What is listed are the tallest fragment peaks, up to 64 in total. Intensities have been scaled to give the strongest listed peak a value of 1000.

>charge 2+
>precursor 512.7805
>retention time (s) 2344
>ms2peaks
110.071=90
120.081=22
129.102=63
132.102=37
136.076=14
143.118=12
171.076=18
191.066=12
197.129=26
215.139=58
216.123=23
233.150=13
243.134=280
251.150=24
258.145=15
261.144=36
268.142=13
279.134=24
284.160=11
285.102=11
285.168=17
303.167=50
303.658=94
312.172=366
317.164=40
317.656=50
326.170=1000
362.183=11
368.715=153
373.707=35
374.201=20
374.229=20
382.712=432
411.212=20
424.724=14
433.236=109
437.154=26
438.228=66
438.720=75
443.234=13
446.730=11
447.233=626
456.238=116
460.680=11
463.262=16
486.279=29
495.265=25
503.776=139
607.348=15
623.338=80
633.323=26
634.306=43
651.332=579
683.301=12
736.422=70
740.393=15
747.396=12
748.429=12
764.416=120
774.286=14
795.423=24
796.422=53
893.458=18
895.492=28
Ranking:
#1 QRTGAHLEL - almost certain
Error: +0.3 ppm
Intensity explained: 72%
Bond coverage: 5 of 8
From protein: Vigilin (HDLBP, Q00341)
Position in protein: 109-117
Protein's organism: Homo sapiens
Order not fixed by the main ion series: Q1-R2, T3-G4, A5-H6
Fragment ions: b6++ (326.170); b8++ (447.233); b6 (651.332); b7++ (382.712); y2-H2O (243.134); precursor-H2O++ (503.776); b7 (764.416); Imm-H (110.071); a6 (623.338); b8-NH3++ (438.720); a7 (736.422); b8-H2O++ (438.228); b6-NH3++ (317.656); b6-NH3 (634.306); b6-H2O++ (317.164); y1 (132.102); y2 (261.144); b7-H2O++ (373.707); b6-H2O (633.323); internal HL (251.150); y3 (374.229); b7-NH3++ (374.201); b8 (893.458); b2 (285.168); y7 (740.393); b2-NH3 (268.142); b4 (443.234); b7-NH3 (747.396)

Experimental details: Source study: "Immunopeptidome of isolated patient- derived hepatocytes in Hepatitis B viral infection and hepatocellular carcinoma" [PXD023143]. The sample material stems from Homo sapiens. The study maps HLA class I peptides presented by primary hepatocytes isolated from liver tissue of patients with HBV infection and/or hepatocellular carcinoma, to find HBV-derived and tumour-associated antigen peptides for immunotherapy. Hepatocytes from tumour-free and tumour tissues were isolated without perfusion, HLA-I complexes were immunoprecipitated, and the eluted peptides were identified by LC-MS/MS. The samples were not digested with a protease. Instrument: Orbitrap Fusion Lumos, HCD.